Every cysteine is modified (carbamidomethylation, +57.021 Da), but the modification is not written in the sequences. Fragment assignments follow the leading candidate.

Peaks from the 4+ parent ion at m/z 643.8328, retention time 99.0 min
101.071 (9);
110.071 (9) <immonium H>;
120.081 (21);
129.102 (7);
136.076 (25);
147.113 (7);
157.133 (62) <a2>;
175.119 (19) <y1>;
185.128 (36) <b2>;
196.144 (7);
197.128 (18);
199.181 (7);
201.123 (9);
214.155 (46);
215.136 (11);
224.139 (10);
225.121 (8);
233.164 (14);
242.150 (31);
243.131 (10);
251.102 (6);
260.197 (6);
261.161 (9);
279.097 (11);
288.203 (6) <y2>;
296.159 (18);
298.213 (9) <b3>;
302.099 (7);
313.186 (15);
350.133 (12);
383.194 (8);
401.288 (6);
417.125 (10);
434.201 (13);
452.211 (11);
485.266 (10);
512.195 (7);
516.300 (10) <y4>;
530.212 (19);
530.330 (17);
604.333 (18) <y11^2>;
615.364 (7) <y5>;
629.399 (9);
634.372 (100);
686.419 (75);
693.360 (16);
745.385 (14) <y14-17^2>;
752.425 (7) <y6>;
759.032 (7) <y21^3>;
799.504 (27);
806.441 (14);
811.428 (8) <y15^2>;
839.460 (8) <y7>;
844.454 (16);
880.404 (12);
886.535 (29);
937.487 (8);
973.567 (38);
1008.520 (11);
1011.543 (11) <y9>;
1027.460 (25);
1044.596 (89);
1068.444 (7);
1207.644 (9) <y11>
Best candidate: ALIACDGHIDGLEPVTASHVMPIR
Posterior probability: 0.85
Other candidates: none close
PTMs: only the fixed ones; Formula: C111H182N32O34S2; Calculated monoisotopic mass: 2571.2938 Da; Precursor error: +3.2 ppm; Cleavages seen: 11 of 23; Order taken from the database: A1-L2, A4-I9, D10-E13, P14-V15, T16-A17, M21-P22
Probable second peptide in the scan: QLASSLGVELLR, 2+, precursor 643.38. Ions: b2 242.150, b3 313.186, y3 401.288, y4 530.330, y5 629.399, y6 686.419, y7 799.504, y8 886.535, y9 973.567

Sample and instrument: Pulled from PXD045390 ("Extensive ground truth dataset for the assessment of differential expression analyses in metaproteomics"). Cleavage enzyme: trypsin. Instrument used: Orbitrap Exploris 480. Fragmentation used: HCD.